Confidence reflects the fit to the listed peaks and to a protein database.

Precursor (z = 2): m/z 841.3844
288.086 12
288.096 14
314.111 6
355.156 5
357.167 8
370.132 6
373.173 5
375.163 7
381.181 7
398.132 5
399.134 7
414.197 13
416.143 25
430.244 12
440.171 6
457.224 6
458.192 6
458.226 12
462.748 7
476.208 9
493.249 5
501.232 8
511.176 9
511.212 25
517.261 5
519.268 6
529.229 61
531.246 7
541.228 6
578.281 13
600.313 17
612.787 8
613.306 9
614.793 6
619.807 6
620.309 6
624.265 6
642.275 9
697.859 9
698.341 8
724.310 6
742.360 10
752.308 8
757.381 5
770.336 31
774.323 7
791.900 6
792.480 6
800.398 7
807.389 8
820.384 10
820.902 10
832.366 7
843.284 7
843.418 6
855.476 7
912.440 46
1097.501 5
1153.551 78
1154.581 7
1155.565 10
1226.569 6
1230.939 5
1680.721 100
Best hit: DGDIGSPGAP[Oxidation]GPAGP[Oxidation]AGEK, doubtful, 30%; something else, leaning, 70%
Neutral mass: 1680.754 Da
Labelled peaks: 517.261: y5 | 742.360: y8 | 912.440: y10 | 612.787: y14 2+ | 697.859: y16 2+ | 288.086: b3 | 458.192: b5 | 642.275: b7 | 770.336: b9 | 440.171: b5-H2O | 624.265: b7-H2O | 752.308: b9-H2O | 832.366: p-H2O 2+ | 373.173: internal-DIGS

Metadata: Washes in PBS with protease inhibitors; SDS lysis, TCEP reduction, chloroacetamide alkylation, S-Trap trypsin digestion; nano-LC on Aurora C18 column, 70-min gradient; timsTOF Pro positive-mode DDA-PASEF. Experimental condition: extract: PBS wash with protease inhibitors. The enzyme used for digestion was trypsin. Mass spectrometer used: timsTOF Pro.